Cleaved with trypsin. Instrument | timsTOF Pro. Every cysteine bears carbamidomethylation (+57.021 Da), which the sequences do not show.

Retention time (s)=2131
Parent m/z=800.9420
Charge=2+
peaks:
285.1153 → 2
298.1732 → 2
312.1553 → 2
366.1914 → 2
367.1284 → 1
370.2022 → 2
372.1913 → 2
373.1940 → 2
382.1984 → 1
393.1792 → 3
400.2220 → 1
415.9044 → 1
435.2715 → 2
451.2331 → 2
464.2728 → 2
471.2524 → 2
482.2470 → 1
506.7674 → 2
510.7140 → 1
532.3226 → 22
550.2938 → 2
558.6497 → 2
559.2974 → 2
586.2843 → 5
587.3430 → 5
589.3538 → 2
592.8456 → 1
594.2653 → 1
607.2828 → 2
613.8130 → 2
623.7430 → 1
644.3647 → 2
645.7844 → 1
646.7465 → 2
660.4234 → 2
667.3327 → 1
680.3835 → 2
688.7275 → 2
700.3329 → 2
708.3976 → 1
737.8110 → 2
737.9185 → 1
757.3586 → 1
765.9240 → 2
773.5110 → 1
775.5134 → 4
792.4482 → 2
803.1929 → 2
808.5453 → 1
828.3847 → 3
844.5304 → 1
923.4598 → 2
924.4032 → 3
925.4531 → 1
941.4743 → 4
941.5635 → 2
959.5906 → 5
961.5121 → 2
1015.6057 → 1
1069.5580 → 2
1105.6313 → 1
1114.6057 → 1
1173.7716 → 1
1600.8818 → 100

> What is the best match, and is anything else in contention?
- AGLGEASGNALKPIFR: very high, 99%

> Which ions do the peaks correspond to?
{"435.27": "y3", "532.32": "y4", "586.28": "b7", "587.34": "y11^2", "660.42": "y5", "680.38": "y13^2", "757.36": "b9", "773.51": "y6", "828.38": "b10", "844.53": "y7", "923.46": "b11-H2O", "941.47": "b11", "941.56": "y8-NH3", "1015.61": "y9", "1069.56": "b12", "1600.88": "parent"}

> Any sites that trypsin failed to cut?
None.

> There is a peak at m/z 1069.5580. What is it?
The identity of the m/z 1069.5580 peak is b12: the first 12 residues (AGLGEASGNALK), charge 1+.